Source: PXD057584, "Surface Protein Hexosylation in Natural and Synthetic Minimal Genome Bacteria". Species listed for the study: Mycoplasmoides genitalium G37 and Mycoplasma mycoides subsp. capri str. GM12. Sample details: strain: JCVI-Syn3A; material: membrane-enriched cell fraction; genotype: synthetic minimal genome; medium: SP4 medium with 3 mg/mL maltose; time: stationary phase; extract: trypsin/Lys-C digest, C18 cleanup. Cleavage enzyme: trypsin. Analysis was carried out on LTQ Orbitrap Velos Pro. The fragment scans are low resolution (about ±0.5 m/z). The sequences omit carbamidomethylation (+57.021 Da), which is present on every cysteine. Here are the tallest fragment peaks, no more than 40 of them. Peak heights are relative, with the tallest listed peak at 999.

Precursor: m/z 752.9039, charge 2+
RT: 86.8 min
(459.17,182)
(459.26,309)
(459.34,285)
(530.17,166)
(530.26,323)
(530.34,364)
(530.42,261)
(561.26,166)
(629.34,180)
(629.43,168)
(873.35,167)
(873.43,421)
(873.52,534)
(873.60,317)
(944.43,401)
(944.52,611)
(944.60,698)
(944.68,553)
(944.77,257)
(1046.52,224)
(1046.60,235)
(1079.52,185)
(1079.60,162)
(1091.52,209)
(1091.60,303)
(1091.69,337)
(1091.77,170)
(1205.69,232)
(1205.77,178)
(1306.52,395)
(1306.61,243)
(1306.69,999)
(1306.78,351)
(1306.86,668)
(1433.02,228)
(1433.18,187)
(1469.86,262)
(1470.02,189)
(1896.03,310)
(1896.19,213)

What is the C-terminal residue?
Residue: lysine (K).

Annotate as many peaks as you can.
{"y4": 459.26, "y5": 530.34, "y6": 629.34, "y8": 873.52, "y9": 944.60, "y10": 1091.69, "y11": 1205.69, "y12": 1306.69, "b5": 561.26, "b10": 1046.60}

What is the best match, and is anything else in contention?
#1 VVTNFADEVAAQLK	0.99

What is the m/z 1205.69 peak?
The m/z 1205.69 peak is y11, meaning the last 11 residues (NFADEVAAQLK), charge 1+.